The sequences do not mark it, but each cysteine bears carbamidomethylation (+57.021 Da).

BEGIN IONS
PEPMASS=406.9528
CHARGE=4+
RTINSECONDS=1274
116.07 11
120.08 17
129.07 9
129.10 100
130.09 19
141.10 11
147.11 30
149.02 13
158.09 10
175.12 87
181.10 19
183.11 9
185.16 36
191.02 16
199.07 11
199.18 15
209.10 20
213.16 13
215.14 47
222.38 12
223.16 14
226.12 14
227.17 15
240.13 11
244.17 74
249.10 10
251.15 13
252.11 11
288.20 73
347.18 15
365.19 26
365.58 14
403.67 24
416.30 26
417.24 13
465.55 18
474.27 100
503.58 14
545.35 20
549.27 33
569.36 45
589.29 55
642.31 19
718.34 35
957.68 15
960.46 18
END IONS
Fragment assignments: {"y1-NH3+": 158.09, "y1+": 175.12, "a2+": 185.16, "internal AH": 209.10, "b2+": 213.16, "internal HN": 252.11, "y2+": 288.20, "y3+": 417.24, "y4+": 474.27, "y9++": 549.27, "y5+": 589.29, "y11++": 642.31, "y6+": 718.34, "y8+": 960.46}
Putative IDs:
#1 VLEDAHNKEN[+0.9840]GELR [near certain]
Mods: deamidation on N10 | Molecular formula: C67H109N21O26 | Calculated monoisotopic mass: 1623.7853 Da | Mass error: -1.9 ppm | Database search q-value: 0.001 | Protein's organism: Mus musculus | Observed mass: 1623.782 Da

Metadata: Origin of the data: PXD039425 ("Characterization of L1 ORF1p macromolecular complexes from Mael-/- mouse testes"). The sample originates from Mus musculus. Sample details: strain: C57BL/6; material: testis extract; genotype: Mael knockout; time: 3 months of age; treatment: anti-ORF1p immunoprecipitation; rnase treatment: RNase A, T1 and I. Cleaved with trypsin. How were the spectra acquired? On Q Exactive, using HCD.